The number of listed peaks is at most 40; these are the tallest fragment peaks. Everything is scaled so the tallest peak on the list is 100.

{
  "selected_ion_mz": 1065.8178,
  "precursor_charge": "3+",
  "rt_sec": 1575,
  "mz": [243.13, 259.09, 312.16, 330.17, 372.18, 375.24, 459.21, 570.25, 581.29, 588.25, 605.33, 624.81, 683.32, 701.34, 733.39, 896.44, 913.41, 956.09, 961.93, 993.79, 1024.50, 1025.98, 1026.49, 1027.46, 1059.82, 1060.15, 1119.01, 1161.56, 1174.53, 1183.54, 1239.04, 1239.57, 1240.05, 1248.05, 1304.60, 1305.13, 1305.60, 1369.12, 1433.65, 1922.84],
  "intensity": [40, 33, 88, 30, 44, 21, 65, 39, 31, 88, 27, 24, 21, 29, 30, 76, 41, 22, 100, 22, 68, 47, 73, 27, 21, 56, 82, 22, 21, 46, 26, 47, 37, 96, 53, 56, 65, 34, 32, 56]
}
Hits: {"DTLEEIEEGEKPTESMESHQYQTEVTR": "99%"}
Calculated mass: 3194.4197 Da; Cleavages seen: 17 of 26
Assignments: 375.24 y3, 605.33 y5, 733.39 y6, 896.44 y7, 1024.50 y8, 1161.56 y9, 581.29 y9^2, 624.81 y10^2, 913.41 y15^2, 1922.84 y16, 961.93 y16^2, 1025.98 y17^2, 1119.01 y19^2, 1183.54 y20^2, 1248.05 y21^2, 1304.60 y22^2, 1369.12 y23^2, 1433.65 y24^2, 993.79 y25^3, 330.17 b3, 459.21 b4, 588.25 b5, 701.34 b6, 1174.53 y20-H2O^2, 1239.04 y21-H2O^2, 312.16 b3-H2O, 570.25 b5-H2O, 683.32 b6-H2O, 1059.82 p-H2O^3, 1060.15 p-NH3^3, 243.13 internal LE, 259.09 internal EE, 372.18 internal LEE, 1026.49 y17^2 13C

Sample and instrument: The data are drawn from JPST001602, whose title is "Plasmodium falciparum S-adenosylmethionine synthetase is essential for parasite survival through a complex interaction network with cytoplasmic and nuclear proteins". Experimental condition: organism: Plasmodium falciparum; strain: NF54; extract: streptavidin pull-down of biotinylated proteins; method: nanoLC-MS/MS Orbitrap Exploris 480 DDA positive mode. The peptides come from proteins digested with trypsin. Dissociation method: HCD.